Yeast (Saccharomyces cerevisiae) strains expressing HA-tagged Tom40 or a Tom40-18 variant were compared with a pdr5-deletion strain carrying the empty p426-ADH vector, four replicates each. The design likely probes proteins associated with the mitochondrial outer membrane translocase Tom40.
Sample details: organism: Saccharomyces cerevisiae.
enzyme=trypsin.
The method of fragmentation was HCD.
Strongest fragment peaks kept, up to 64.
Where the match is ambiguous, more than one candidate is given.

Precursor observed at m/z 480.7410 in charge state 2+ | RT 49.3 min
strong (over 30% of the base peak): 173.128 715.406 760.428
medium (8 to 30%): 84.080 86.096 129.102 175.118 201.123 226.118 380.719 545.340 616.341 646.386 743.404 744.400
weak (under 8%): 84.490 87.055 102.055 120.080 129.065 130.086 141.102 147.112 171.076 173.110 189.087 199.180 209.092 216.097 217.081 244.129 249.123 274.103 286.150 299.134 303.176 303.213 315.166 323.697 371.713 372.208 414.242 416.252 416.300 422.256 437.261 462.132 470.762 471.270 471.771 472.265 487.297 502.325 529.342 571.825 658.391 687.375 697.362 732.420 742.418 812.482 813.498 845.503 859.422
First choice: TDGAEALQR
How sure: high, 99%
Formula: C38H65N13O16; Monoisotopic mass: 959.4672 Da; Precursor mass error: +0.2 ppm; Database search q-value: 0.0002; Stretches of unproven order: A6-L7
Matched peaks:
mz,ion
744.40,y7
175.12,y1
86.10,Imm-L/I
616.34,y5
487.30,y4
217.08,b2
274.10,b3
189.09,a2
303.18,y2
687.38,y6
102.06,Imm-E
859.42,y8
286.15,y2-NH3